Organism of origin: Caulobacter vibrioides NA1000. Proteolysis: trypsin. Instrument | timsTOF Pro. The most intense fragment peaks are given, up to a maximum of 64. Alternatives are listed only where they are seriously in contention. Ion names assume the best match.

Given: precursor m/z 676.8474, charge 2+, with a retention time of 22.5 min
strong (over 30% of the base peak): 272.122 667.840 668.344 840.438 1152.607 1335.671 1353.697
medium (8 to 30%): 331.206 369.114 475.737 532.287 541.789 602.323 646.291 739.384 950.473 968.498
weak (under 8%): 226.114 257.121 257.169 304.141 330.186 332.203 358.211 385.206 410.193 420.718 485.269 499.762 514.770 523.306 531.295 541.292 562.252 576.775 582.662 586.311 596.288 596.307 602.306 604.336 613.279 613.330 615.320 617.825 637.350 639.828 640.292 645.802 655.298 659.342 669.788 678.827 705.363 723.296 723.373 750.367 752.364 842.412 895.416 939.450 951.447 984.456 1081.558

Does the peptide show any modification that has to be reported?
No modifications to list.

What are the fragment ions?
{"272.122": "b_3", "331.206": "y_3", "385.206": "b_4", "420.718": "y_8^2", "475.737": "y_9-H2O^2", "531.295": "y_5", "532.287": "y_10-H2O^2", "541.292": "y_10^2", "596.307": "b_6-H2O", "602.323": "y_6", "667.840": "prec-H2O^2", "668.344": "prec-NH3^2", "739.384": "y_7", "840.438": "y_8", "950.473": "y_9-H2O", "951.447": "y_9-NH3", "968.498": "y_9", "1081.558": "y_10", "1152.607": "y_11"}

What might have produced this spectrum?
{"EAAIQTHAAEGVR": 0.99}

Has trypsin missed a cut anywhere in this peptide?
No, none.

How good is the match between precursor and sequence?
The calculated m/z is 676.8495, so the error is -3.1 ppm.

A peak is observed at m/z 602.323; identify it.
Peak at m/z 602.323, assigned y_6: the last 6 residues (AAEGVR), charge 1+.